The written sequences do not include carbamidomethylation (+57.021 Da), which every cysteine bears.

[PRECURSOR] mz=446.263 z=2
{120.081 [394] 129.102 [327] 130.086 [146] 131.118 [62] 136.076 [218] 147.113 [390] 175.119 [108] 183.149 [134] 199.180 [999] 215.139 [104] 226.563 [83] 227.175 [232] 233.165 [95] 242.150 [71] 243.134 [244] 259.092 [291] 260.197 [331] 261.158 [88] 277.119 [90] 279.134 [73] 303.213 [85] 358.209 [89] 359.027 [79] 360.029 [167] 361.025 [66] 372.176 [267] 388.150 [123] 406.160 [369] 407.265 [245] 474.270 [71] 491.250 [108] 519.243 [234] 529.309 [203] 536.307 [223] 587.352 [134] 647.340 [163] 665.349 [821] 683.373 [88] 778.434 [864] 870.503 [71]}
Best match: ILEEFIK
Probability: 40%
Alternative assignments: IIEEFIK (prob. 40%); IIEEFLK (prob. 15%)
Precursor neutral mass: 890.511 Da
Fragment ions for the leading candidate:
| m/z | ion |
|---|---|
| 199.180 | a2 |
| 778.434 | y6 |
| 665.349 | y5 |
| 120.081 | immonium F |
| 147.113 | y1 |
| 406.160 | int. EEF |
| 260.197 | y2 |
| 129.102 | y1-18 |
| 259.092 | int. EE |
| 372.176 | int. LEE |
| 407.265 | y3 |
| 243.134 | int. LE |
| 519.243 | int. LEEF |
| 227.175 | b2 |
| 536.307 | y4 |
| 647.340 | y5-18 |
| 130.086 | y1-17 |
| 388.150 | int. EEF-18 |
| 215.139 | int. LE-28 |
| 233.165 | int. FI-28 |
| 277.119 | int. EF |
| 261.158 | int. FI |

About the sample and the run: Derived from Fervidobacterium pennivorans DSM 9078. The sample: strain: DSM 9078; genome: CP003260. Enzymatic digestion was performed using trypsin. Spectra were acquired on Orbitrap Exploris 480.